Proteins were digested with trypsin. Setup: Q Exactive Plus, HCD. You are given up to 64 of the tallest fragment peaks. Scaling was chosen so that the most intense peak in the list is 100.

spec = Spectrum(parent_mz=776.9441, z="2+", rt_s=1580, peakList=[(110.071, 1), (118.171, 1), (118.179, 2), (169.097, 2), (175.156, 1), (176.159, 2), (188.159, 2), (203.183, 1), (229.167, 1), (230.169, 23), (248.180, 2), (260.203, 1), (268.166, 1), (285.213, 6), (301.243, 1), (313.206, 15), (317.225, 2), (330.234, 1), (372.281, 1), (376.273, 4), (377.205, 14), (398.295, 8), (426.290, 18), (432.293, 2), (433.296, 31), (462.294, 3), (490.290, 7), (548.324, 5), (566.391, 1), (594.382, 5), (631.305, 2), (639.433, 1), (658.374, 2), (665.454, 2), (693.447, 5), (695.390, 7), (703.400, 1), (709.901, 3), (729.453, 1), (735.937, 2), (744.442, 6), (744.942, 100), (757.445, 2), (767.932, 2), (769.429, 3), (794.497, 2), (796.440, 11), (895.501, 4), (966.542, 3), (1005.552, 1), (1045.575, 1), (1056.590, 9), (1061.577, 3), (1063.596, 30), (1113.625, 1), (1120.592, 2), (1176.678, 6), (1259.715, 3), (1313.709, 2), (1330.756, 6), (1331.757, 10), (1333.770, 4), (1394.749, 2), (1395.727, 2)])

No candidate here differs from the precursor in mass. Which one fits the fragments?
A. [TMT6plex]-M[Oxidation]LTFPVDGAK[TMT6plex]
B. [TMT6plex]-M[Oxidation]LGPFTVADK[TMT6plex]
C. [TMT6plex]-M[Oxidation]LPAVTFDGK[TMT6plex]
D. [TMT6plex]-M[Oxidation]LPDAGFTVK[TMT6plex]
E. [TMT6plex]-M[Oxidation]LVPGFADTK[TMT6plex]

C, [TMT6plex]-M[Oxidation]LPAVTFDGK[TMT6plex].

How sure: 99%
Peak identities:
m/z 744.942: precursor-CH4SO++
m/z 433.296: y(2)
m/z 1063.596: y(8)
m/z 230.169: intact tag
m/z 426.290: b(2)-CH4SO
m/z 377.205: b(1)
m/z 796.440: y(5)
m/z 1056.590: b(8)-CH4SO
m/z 695.390: y(4)
m/z 490.290: b(2)
m/z 1176.678: y(9)
m/z 693.447: b(5)-CH4SO
m/z 548.324: y(3)
m/z 594.382: b(4)-CH4SO
m/z 376.273: y(1)
m/z 895.501: y(6)
m/z 966.542: y(7)
m/z 462.294: a(2)
m/z 1120.592: b(8)
m/z 794.497: b(6)-CH4SO
m/z 658.374: b(4)
m/z 757.445: b(5)
m/z 631.305: internal PAVTFD
m/z 767.932: precursor-H2O++
m/z 1045.575: y(8)-H2O
m/z 268.166: internal PAV
m/z 729.453: a(5)
m/z 1005.552: b(7)